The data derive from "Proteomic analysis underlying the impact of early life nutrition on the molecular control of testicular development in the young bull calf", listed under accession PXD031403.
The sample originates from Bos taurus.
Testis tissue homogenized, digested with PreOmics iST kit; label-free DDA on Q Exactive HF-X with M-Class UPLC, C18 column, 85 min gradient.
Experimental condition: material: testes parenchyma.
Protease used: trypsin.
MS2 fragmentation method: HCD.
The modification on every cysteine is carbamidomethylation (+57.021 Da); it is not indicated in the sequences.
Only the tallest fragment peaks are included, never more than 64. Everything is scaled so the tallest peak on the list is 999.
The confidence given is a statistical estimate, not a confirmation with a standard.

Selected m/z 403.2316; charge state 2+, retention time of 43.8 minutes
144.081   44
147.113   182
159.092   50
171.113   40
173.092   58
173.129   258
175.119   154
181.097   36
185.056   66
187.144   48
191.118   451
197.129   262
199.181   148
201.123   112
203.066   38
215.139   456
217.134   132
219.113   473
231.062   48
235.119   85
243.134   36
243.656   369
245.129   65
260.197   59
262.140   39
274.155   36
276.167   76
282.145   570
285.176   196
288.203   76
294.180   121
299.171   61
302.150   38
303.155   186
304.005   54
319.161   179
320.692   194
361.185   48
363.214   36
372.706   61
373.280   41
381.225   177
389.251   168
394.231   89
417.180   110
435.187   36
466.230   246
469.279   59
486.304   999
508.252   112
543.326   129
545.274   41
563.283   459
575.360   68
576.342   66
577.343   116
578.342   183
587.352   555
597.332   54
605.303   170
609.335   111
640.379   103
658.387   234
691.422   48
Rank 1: FATPLTR 0.99
PTMs: none; Calculated monoisotopic mass: 804.4494 Da; Mass error: -0.9 ppm; Matched intensity: 51%; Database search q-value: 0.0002; Measured neutral mass: 804.449 Da
Explained peaks: int(AT) 173.092 | y1 175.119 | int(LT-CO) 187.144 | a2 191.118 | int(LT-H2O) 197.129 | int(LT) 215.139 | b2 219.113 | y4++ 243.656 | y2 276.167 | y5-H2O++ 285.176 | y5++ 294.180 | b3-H2O 302.150 | y6-H2O++ 320.692 | y3 389.251 | precursor-H2O++ 394.231 | y4-NH3 469.279 | y4 486.304 | y5 587.352 | y6-H2O 640.379 | y6 658.387